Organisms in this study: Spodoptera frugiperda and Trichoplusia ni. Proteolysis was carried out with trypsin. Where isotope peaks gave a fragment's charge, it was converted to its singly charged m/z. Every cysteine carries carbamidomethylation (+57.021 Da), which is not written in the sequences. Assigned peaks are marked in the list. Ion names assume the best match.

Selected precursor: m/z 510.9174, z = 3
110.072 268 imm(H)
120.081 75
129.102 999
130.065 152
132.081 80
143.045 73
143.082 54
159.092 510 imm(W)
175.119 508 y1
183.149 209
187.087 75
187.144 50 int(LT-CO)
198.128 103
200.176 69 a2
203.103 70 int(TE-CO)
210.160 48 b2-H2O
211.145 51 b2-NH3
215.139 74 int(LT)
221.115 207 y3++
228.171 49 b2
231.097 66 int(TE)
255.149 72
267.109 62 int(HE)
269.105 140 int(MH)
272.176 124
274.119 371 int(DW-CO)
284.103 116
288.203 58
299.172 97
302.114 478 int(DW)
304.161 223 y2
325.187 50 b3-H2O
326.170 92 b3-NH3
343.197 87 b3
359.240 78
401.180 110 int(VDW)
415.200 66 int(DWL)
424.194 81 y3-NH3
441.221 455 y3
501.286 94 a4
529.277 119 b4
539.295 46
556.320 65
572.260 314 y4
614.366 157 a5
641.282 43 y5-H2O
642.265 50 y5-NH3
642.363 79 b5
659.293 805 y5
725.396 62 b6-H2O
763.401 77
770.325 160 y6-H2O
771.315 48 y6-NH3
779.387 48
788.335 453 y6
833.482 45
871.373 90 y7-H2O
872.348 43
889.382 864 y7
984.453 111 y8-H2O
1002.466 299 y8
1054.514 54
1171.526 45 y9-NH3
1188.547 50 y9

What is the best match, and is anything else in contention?
KVDWLTESMHER
Conf.: 99%
Alternatives: none found